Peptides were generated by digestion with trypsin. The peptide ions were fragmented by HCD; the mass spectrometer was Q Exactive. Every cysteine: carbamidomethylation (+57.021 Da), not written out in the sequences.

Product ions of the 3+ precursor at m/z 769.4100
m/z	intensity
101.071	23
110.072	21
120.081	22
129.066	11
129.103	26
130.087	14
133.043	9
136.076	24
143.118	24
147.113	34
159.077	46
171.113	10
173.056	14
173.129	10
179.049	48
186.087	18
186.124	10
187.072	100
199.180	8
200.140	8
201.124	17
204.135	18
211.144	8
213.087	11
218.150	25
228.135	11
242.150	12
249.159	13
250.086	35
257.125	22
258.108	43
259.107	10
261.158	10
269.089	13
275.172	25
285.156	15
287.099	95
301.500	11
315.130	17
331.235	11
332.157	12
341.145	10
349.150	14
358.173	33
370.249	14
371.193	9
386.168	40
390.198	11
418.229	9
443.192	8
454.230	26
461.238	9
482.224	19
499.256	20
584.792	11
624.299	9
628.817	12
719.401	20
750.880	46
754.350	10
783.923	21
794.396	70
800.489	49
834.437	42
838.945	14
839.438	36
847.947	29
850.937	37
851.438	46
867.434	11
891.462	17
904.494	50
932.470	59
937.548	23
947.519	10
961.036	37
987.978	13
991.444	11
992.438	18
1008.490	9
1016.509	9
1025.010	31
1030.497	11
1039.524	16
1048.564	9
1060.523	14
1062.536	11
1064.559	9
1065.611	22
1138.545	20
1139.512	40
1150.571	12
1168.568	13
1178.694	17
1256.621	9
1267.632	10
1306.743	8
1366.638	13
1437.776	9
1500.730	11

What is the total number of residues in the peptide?
Length: 21 residues.

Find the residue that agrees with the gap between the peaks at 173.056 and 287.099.
The separation is 114.043, consistent with asparagine (N) at residue mass 114.043.

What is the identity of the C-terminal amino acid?
Lysine [K].

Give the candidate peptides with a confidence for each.
DGNVLLQEMQIQHPTASLIAK
Estimated confidence: 99%

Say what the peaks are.
101.071,Imm-Q
110.072,Imm-H
129.103,y(1)-18
130.087,y(1)-17
147.113,y(1)
173.056,b(2)
200.140,y(2)-18
201.124,y(2)-17
218.150,y(2)
259.107,a(3)
269.089,b(3)-18
287.099,b(3)
331.235,y(3)
358.173,a(4)
371.193,int(LQE)
386.168,b(4)
482.224,b(5)-17
499.256,b(5)
719.401,y(13)(2+)
783.923,y(14)(2+)
800.489,y(8)
838.945,y(15)-18(2+)
839.438,y(15)-17(2+)
847.947,y(15)(2+)
851.438,b(8)-18
904.494,y(16)(2+)
937.548,y(9)
961.036,y(17)(2+)
1065.611,y(10)
1178.694,y(11)
1306.743,y(12)
1437.776,y(13)

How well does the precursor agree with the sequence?
Since the calculated m/z is 769.4106, the error works out to -0.8 ppm.

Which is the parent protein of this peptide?
T-complex protein 1 subunit zeta (CCT6, Q5ZJ54, Gallus gallus), residues 58 to 78 (other genes whose proteins hold it: 1).

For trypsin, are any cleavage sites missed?
No missed sites.

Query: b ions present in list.
b2, b3, b4 and b5.